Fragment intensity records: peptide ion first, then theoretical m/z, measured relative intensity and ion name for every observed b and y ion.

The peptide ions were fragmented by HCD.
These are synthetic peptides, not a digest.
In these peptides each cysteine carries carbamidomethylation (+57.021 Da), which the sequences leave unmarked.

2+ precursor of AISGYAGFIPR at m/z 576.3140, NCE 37
175.119; 6 y1
185.128; 27 b2
272.172; 26 y2
329.182; 2 b4
385.256; 8 y3
532.324; 7 y4
589.346; 46 y5
660.383; 50 y6
823.446; 13 y7
880.468; 25 y8
967.500; 100 y9

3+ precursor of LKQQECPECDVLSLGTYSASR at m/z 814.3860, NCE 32
175.119; 7 y1
242.186; 8 b2
262.151; 2 y2
333.188; 4 y3
370.245; 2 b3
420.220; 10 y4
498.303; 2 b4
583.283; 12 y5
627.346; 7 b5
644.768; 12 b10^2
684.331; 20 y6
694.303; 5 b11^2
741.353; 100 y7
787.377; 16 b6
854.437; 30 y8
941.469; 68 y9
1013.472; 6 b8
1054.553; 37 y10
1153.621; 3 y11
1173.503; 2 b9
1268.648; 5 y12
1288.530; 13 b10
1387.598; 8 b11
1428.679; 2 y13

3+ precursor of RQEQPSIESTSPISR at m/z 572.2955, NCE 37
175.119; 17 y1
236.648; 16 y4^2
262.151; 9 y2
271.638; 11 b4^2
280.164; 7 y5^2
285.167; 11 b2
363.680; 6 b6^2
375.235; 6 y3
414.210; 30 b3
420.222; 2 b7^2
472.288; 59 y4
484.743; 2 b8^2
542.268; 100 b4
559.320; 37 y5
660.367; 25 y6
726.353; 51 b6
727.368; 10 b13^2
747.400; 66 y7
839.437; 23 b7
876.442; 61 y8
968.480; 12 b8
989.526; 18 y9
1076.558; 5 y10

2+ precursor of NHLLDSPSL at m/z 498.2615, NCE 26
132.102; 39 y1
219.134; 7 y2
252.109; 19 b2
316.187; 40 y3
340.672; 5 b6^2
365.193; 20 b3
389.198; 7 b7^2
403.219; 6 y4
432.714; 12 b8^2
441.240; 3 y8^2
478.277; 15 b4
593.304; 26 b5
680.336; 100 b6
777.389; 3 b7
864.421; 36 b8

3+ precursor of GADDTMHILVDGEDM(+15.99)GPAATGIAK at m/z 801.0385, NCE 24
129.066; 4 b2
147.113; 11 y1
218.150; 27 y2
244.093; 4 b3
331.234; 3 y3
359.120; 3 b4
364.719; 33 y8^2
388.255; 16 y4
393.229; 8 y9^2
460.167; 2 b5
466.747; 22 y10^2
477.721; 3 b9^2
489.303; 25 y5
524.261; 25 y11^2
527.255; 2 b10^2
560.340; 21 y6
584.769; 3 b11^2
588.782; 3 y12^2
591.208; 1 b6
613.280; 4 b12^2
617.293; 13 y13^2
631.377; 9 y7
674.806; 15 y14^2
677.801; 6 b13^2
724.340; 10 y15^2
728.267; 8 b7
728.430; 68 y8
735.314; 17 b14^2
780.882; 4 y16^2
785.452; 100 y9
808.832; 12 b15^2
837.343; 10 b16^2
837.424; 1 y17^2
841.351; 21 b8
921.388; 5 b18^2
932.487; 16 y10
954.435; 33 b9
956.906; 3 b19^2
971.474; 2 y19^2
1035.941; 2 b21^2
1047.514; 20 y11
1053.503; 42 b10
1079.511; 4 y21^2
1092.483; 4 b22^2
1128.001; 2 b23^2
1137.025; 5 y22^2
1168.530; 20 b11
1176.557; 2 y12
1225.552; 7 b12
1233.578; 4 y13
1348.605; 6 y14
1354.594; 17 b13
1447.673; 2 y15
1469.621; 9 b14
1616.657; 2 b15
1673.678; 4 b16

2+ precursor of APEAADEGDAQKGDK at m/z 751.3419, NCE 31
147.113; 10 y1
169.097; 34 b2
262.140; 6 y2
298.140; 55 b3
319.161; 30 y3
369.177; 37 b4
440.214; 20 b5
447.256; 17 y4
474.225; 3 y9^2
531.739; 3 y10^2
555.241; 23 b6
567.257; 7 y11^2
575.315; 4 y5
602.776; 19 y12^2
646.352; 27 y6
667.297; 13 y13^2
678.289; 4 b14^2
684.284; 10 b7
715.823; 100 y14^2
761.379; 5 y7
818.400; 31 y8
856.332; 14 b9
927.369; 2 b10
947.443; 35 y9
1055.428; 5 b11
1062.470; 56 y10
1133.507; 52 y11
1183.523; 4 b12
1204.544; 40 y12
1333.587; 26 y13
1355.571; 6 b14

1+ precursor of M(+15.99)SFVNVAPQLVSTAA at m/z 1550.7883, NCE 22
694.323; 8 b6
765.360; 20 b7
786.436; 100 y8
857.473; 36 y9
956.541; 3 y10
990.471; 4 b9
1070.584; 8 y11
1103.555; 20 b10
1169.652; 2 y12
1202.624; 46 b11
1289.656; 10 b12
1390.703; 8 b13
1461.741; 15 b14